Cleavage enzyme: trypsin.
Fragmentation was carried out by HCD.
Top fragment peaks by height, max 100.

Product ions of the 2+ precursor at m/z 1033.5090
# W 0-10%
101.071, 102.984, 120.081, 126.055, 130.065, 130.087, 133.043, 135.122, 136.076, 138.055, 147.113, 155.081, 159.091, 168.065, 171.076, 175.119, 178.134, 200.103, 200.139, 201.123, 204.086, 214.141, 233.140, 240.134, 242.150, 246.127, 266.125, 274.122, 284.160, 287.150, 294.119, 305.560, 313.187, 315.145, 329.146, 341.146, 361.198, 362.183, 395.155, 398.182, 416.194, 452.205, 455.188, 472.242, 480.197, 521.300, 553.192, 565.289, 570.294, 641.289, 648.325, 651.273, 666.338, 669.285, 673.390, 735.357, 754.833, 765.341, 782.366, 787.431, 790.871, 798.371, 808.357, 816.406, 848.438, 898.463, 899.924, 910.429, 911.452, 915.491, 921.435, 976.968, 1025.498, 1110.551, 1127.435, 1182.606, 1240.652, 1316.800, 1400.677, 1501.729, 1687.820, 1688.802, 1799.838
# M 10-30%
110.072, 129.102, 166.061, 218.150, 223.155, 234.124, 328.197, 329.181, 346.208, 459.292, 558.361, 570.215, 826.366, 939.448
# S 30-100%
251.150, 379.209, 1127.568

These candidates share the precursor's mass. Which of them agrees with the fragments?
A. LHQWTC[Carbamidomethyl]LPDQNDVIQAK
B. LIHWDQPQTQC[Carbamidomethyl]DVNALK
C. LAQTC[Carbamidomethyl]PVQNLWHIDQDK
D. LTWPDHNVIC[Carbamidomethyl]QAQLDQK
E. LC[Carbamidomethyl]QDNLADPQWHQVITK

Result: A, LHQWTC[Carbamidomethyl]LPDQNDVIQAK. Matched b and y ions by option: 21 for A, 2 for B, 3 for C, 3 for D and 3 for E.

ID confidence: secure
Marked peaks: 101.071: imm. Q; 110.072: imm. H; 129.102: y1-H2O; 130.087: y1-NH3; 133.043: imm. C(cam); 147.113: y1; 159.091: imm. W; 200.103: internal QA; 200.139: y2-H2O; 201.123: y2-NH3; 218.150: y2; 223.155: a2; 233.140: b2-H2O; 242.150: internal IQ; 246.127: internal C[Carbamidomethyl]L-CO; 251.150: b2; 266.125: internal HQ; 274.122: internal C[Carbamidomethyl]L; 287.150: internal QW-CO; 313.187: internal IQA; 315.145: internal QW; 328.197: y3-H2O; 329.146: internal NDV; 329.181: y3-NH3; 341.146: internal PDQ; 346.208: y3; 361.198: b3-H2O; 362.183: b3-NH3; 379.209: b3; 398.182: internal QWT-H2O; 416.194: internal QWT; 452.205: internal HQW; 455.188: internal PDQN; 459.292: y4; 558.361: y5; 565.289: b4; 570.215: internal PDQND; 648.325: b5-H2O; 666.338: b5; 669.285: internal PDQNDV; 673.390: y6; 754.833: b12²⁺; 787.431: y7; 798.371: a6; 808.357: b6-H2O; 826.366: b6; 898.463: y8-NH3; 899.924: y15-NH3²⁺; 911.452: a7; 915.491: y8; 921.435: b7-H2O; 939.448: b7; 976.968: y16²⁺; 1110.551: y10-NH3; 1127.568: y10; 1240.652: y11; 1400.677: y12; 1501.729: y13; 1687.820: y14